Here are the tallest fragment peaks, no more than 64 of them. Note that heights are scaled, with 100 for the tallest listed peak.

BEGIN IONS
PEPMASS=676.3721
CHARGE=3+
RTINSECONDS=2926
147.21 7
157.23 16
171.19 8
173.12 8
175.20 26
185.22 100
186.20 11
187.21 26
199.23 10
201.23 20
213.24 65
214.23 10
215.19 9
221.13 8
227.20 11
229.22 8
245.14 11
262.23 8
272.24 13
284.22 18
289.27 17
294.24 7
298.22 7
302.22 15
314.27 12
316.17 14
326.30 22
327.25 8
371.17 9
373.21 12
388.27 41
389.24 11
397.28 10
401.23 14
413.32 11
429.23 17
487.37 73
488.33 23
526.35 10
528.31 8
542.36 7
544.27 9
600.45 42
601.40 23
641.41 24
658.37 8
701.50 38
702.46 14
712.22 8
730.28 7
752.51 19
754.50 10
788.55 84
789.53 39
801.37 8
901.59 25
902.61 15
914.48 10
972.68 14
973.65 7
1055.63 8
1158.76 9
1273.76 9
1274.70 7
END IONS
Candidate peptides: {"VIIAEDIDGEALSTLVVNR": "secure"}
Modifications: none
Chemical formula: C88H151N23O31
Calculated mass: 2026.0946 Da
Share of listed intensity explained: 66%
Order not fixed by the main ion series: V1-I2, G9-E10
Fragment ions: 185.22 a2, 788.55 y7, 487.37 y4, 213.24 b2, 600.45 y5, 388.27 y3, 789.53 y7+i, 701.50 y6, 175.20 y1, 901.59 y8, 641.41 b6, 488.33 y4+i, 326.30 b3, 289.27 y2, 902.61 y8+i, 972.68 y9, 702.46 y6+i, 272.24 y2-17, 389.24 y3+i, 397.28 b4, 754.50 b7, 526.35 b5, 1158.76 y11, 1273.76 y12, 1055.63 b10, 528.31 b10(2+), 298.22 a3, 973.65 y9+i, 1274.70 y12+i, 542.36 y10-18(2+)

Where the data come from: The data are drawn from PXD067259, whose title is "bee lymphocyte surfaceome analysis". The analysed material came from Apis mellifera. Conditions of this sample: material: hemocytes; extract: cell-surface tryptic shaving peptides. Digestion was done with trypsin. Tandem mass spectra were obtained on Orbitrap Exploris 240 by means of HCD fragmentation. Fragment tolerance: 0.5 m/z.